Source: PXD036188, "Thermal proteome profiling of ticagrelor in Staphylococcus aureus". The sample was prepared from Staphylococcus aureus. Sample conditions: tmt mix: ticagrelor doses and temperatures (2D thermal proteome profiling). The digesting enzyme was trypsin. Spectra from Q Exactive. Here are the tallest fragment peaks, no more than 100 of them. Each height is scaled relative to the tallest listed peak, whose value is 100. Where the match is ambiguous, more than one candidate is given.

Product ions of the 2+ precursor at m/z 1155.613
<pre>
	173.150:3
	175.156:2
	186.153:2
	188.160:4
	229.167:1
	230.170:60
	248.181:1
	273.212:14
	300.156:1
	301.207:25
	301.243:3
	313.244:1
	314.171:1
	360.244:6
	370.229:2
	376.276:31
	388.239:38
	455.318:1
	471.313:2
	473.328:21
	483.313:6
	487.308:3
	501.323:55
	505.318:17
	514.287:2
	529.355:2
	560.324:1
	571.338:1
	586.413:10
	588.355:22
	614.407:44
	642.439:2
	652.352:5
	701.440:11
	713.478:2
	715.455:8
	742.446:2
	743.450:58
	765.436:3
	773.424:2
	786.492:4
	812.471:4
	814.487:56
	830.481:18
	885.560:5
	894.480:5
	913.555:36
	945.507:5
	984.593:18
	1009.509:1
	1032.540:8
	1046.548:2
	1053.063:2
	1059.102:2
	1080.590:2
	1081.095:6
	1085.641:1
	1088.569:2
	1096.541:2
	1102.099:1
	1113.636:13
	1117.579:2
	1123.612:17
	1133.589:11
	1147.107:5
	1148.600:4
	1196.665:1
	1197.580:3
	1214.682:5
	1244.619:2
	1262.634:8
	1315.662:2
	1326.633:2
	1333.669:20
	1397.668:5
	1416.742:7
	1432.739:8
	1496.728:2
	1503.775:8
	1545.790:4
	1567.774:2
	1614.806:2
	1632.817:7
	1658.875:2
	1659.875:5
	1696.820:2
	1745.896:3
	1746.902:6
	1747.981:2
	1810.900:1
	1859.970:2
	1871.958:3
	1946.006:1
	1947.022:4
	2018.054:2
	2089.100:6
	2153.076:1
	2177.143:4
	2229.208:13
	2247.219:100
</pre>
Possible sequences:
1. (tmt)-ASLIEAVAETSDELM(ox)EK(tmt) [very strong]
Modifications: a TMT 6/10/11-plex tag on the N-terminus, oxidation on M15 and a TMT 6/10/11-plex tag on K17; Molecular formula: C93[13C]8H170N20[15N]2O36S; Monoisotopic mass: 2309.2078 Da; Explained intensity: 77%; Bonds covered: 16 of 16; Residues the ladder does not order: none
Peak annotations: 230.170 [intact tag], 273.212 [a1], 300.156 [int EAV], 301.207 [b1], 314.171 [int IEA], 360.244 [a2], 370.229 [b2-H2O], 376.276 [y1], 388.239 [b2], 473.328 [a3], 483.313 [b3-H2O], 487.308 [y2-H2O], 501.323 [b3], 505.318 [y2], 586.413 [a4], 588.355 [y3-CH4SO], 614.407 [b4], 652.352 [y3], 701.440 [y4-CH4SO], 715.455 [a5], 743.450 [b5], 765.436 [y4], 786.492 [a6], 814.487 [b6], 830.481 [y5-CH4SO], 885.560 [a7], 894.480 [y5], 913.555 [b7], 945.507 [y6-CH4SO], 984.593 [b8], 1009.509 [y6], 1032.540 [y7-CH4SO], 1085.641 [a9], 1096.541 [y7], 1113.636 [b9], 1123.612 [parent-CH4SO^2+], 1133.589 [y8-CH4SO], 1147.107 [parent-NH3^2+], 1196.665 [b10-H2O], 1197.580 [y8], 1214.682 [b10], 1262.634 [y9-CH4SO], 1326.633 [y9], 1333.669 [y10-CH4SO], 1397.668 [y10], 1416.742 [b12], 1432.739 [y11-CH4SO], 1496.728 [y11], 1503.775 [y12-CH4SO], 1545.790 [b13], 1567.774 [y12], 1632.817 [y13-CH4SO], 1658.875 [b14], 1696.820 [y13], 1745.896 [y14-CH4SO], 1946.006 [y16-CH4SO]